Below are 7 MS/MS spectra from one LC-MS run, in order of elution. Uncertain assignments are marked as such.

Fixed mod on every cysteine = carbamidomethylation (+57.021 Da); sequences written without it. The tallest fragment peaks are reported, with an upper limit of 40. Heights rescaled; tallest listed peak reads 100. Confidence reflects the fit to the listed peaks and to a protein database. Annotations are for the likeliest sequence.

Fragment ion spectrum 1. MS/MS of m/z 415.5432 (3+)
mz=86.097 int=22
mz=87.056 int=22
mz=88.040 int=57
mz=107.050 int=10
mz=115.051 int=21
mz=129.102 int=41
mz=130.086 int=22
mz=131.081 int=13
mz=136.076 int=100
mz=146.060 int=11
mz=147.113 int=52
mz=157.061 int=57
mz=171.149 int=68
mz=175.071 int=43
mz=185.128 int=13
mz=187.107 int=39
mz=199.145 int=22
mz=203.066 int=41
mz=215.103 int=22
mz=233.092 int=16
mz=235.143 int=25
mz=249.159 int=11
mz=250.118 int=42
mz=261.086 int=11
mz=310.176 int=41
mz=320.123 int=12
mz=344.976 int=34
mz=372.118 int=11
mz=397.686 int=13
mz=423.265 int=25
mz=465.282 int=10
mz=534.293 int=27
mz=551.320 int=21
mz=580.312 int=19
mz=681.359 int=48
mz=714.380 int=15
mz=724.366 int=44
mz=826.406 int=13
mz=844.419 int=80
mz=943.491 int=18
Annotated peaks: 147.113 y1 +K; 465.282 y3 +W[Trp->Kynurenin]K; 580.312 y4 +D; 681.359 y5 +T; 844.419 y6 +Y; 943.491 y7 +V; 203.066 b2 +SD; 129.102 y1-H2O; 130.086 y1-NH3; 826.406 y6-H2O; 175.071 a2; 88.040 imm(D); 136.076 imm(Y)
Leading candidate: SDVVYTDW[Trp->Kynurenin]KK - 90%
Elemental formula: C56H85N13O19
Source protein: Alpha-1-acid glycoprotein 1 (ORM1, P02763)
Measured neutral mass: 1243.608 Da

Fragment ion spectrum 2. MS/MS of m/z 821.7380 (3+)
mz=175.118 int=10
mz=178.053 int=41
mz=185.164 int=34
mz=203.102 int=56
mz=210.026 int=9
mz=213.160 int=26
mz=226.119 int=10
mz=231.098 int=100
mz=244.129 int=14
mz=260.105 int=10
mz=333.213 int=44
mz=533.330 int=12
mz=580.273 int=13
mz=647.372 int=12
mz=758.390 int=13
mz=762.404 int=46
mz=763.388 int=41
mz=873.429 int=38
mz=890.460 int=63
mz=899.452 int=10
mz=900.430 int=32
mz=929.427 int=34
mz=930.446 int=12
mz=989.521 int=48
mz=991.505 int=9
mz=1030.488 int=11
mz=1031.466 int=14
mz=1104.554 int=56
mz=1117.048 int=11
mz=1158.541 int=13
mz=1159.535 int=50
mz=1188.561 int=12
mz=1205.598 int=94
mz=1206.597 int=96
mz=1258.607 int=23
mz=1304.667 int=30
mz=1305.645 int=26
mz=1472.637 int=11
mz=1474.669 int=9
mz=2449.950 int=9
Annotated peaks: 333.213 y3 +SVK; 533.330 y5 +SI; 647.372 y6 +N; 762.404 y7 +D; 890.460 y8 +Q; 989.521 y9 +V; 1104.554 y10 +D; 1205.598 y11 +T; 1304.667 y12 +V; 1117.048 y20²⁺; 231.098 b2 +TE; 900.430 b8; 1031.466 b9 +M; 1159.535 b10 +Q; 580.273 b10²⁺; 1258.607 b11 +V; 1474.669 b13 +TD; 873.429 y8-NH3; 1188.561 y11-NH3; 930.446 y17-NH3²⁺; 203.102 a2; 244.129 internal DK; 260.105 internal MQ; 1206.597 y11 isotope
Leading candidate: TEIDKPSQ[Deamidated]MQVTDVQDNSISVK - 90%
Elemental formula: C102H171N27O41S
Source protein: Fibronectin (FN1, P02751)
Measured neutral mass: 2462.192 Da

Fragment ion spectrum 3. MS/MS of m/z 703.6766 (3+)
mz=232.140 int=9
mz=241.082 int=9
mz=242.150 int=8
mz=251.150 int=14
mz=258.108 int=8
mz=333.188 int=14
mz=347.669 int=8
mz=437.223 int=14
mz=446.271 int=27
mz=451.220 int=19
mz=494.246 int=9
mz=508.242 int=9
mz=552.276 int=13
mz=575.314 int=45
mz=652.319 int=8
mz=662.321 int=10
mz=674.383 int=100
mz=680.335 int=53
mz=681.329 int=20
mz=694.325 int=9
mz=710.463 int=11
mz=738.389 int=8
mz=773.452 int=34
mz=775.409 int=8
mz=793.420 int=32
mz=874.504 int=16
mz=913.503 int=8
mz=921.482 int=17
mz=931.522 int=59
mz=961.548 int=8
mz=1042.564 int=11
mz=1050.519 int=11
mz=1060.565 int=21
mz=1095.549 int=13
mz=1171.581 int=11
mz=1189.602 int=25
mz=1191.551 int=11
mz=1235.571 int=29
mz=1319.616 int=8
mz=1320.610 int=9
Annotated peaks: 1095.549 y10
Leading candidate: VRVELLHNPAFCSLATTK plus an iron(III) ion in place of three protons (+52.911 Da), site not determined - 40%
Measured neutral mass: 2108.008 Da

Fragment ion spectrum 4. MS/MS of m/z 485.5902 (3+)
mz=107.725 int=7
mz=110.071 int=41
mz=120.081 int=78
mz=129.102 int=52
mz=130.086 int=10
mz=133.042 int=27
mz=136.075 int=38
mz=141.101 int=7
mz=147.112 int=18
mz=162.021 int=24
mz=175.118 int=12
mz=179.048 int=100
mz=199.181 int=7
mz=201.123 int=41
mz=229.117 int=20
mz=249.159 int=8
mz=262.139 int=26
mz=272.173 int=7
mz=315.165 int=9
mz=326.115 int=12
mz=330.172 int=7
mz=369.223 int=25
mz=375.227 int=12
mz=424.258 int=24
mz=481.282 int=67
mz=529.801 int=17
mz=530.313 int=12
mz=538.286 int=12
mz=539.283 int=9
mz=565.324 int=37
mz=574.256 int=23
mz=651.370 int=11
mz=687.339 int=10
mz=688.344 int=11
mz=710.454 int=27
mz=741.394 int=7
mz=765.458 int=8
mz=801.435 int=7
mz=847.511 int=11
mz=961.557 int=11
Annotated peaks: 179.048 y1 +C; 326.115 y2 +F; 710.454 b6; 847.511 b7 +H; 424.258 b7²⁺; 961.557 b8 +N; 481.282 b8²⁺; 529.801 b9²⁺ +P; 565.324 b10²⁺ +A; 120.081 b2-NH3²⁺; 201.123 internal VE-CO; 229.117 internal VE; 110.071 imm(H); 133.042 imm(C(cam))
Leading candidate: VRVELLHNPAFC - 99%
Elemental formula: C65H103N19O17S
Source protein: Complement C3 (C3, P01024)
Measured neutral mass: 1453.749 Da

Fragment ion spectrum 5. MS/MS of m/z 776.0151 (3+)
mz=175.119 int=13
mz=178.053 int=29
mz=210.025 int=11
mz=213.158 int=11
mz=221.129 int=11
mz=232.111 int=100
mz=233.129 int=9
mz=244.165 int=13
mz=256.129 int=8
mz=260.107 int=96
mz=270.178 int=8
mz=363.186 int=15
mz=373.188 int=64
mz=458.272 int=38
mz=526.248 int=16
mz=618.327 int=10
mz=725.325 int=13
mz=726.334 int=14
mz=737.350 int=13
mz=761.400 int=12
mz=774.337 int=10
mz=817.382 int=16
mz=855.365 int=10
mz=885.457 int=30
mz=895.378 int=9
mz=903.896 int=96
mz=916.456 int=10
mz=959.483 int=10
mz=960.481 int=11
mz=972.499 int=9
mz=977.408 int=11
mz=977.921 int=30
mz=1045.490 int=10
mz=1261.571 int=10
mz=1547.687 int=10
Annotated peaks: 363.186 y3 +SEK; 526.248 y4 +Y; 855.365 y15²⁺; 903.896 y16²⁺ +P; 977.408 y17²⁺ +F; 260.107 b2 +CV; 373.188 b3 +L; 895.378 y16-NH3²⁺; 232.111 a2; 213.158 internal VL
Leading candidate: CVLFPYGGCQGN[Deamidated]GNKFYSEK - 50%; alternatively CVLFPYGGCQGNGN[Deamidated]KFYSEK - 20%; alternatively CVLFPYGGCQ[Deamidated]GNGNKFYSEK - 15%
Positional isomers that this scan does not fully resolve.
Source protein: Protein AMBP (AMBP, P02760)
Measured neutral mass: 2325.023 Da

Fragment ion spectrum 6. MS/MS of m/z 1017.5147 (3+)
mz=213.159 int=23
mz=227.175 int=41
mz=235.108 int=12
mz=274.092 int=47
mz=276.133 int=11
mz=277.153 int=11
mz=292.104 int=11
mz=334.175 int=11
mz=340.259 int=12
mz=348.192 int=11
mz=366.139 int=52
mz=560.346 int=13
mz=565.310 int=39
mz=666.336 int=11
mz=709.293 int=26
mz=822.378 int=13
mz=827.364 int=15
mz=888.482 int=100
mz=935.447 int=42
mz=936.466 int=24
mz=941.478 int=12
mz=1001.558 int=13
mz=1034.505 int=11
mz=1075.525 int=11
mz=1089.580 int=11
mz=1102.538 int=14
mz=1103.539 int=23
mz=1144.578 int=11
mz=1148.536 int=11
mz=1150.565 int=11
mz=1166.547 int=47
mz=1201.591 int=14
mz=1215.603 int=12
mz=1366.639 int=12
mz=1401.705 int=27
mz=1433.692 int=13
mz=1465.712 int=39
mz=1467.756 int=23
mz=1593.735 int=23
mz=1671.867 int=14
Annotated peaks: 827.364 y7; 1166.547 y10 +PEL; 1366.639 y12 +SL; 1465.712 y13 +V; 276.133 b2 +FQ; 1102.538 b9; 1215.603 b10 +L; 1148.536 y10-H2O; 1103.539 b9 isotope
Leading candidate: FQVDN[Deamidated]NNRLLLQQVSLPELPGEYSM[Oxidation]K selected as M+1 - 80%
Measured neutral mass: 3049.522 Da (M+1 peak)

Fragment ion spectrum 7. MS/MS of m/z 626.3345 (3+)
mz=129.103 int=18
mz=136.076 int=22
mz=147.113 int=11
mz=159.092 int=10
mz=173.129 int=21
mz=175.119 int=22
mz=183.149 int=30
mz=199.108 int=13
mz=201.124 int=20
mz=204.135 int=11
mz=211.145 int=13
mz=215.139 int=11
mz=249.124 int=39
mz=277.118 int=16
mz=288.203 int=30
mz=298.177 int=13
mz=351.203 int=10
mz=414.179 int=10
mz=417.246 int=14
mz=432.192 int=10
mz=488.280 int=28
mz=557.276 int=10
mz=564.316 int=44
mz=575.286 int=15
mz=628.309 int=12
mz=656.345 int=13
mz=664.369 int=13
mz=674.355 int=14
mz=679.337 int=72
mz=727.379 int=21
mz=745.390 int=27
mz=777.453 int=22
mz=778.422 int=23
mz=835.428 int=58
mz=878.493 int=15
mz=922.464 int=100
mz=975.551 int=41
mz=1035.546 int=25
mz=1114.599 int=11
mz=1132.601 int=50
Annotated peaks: 175.119 y1 +R; 288.203 y2 +L; 417.246 y3 +Q[Deamidated]; 564.316 y4 +F; 679.337 y5 +D; 835.428 y7 +GV; 922.464 y8 +S; 1035.546 y9 +L; 1132.601 y10 +P; 201.124 b2 +VT; 575.286 b5 +LTC; 674.355 b6 +V; 745.390 b7 +A; 1114.599 y10-H2O; 557.276 b5-H2O; 656.345 b6-H2O; 727.379 b7-H2O; 173.129 a2; 183.149 internal PL-CO; 211.145 internal PL; 215.139 internal TL; 249.124 internal FQ[Deamidated]-CO; 277.118 internal FQ[Deamidated]; 298.177 internal PLS; 432.192 internal TCVA
Leading candidate: VTLTCVAPLSGVDFQ[Deamidated]LR - 99%
Elemental formula: C83H137N21O26S
Source protein: Alpha-1B-glycoprotein (A1BG, P04217)
Measured neutral mass: 1875.982 Da

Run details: Sampled organism(s): Homo sapiens. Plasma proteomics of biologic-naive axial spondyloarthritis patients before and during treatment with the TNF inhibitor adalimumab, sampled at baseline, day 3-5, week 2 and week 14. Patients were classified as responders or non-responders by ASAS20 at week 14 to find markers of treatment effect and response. Recorded for this sample: material: depleted plasma; treatment: adalimumab; clinical group: axial spondyloarthritis, non-responder. Protease: trypsin. Note that the instrument was Q Exactive HF.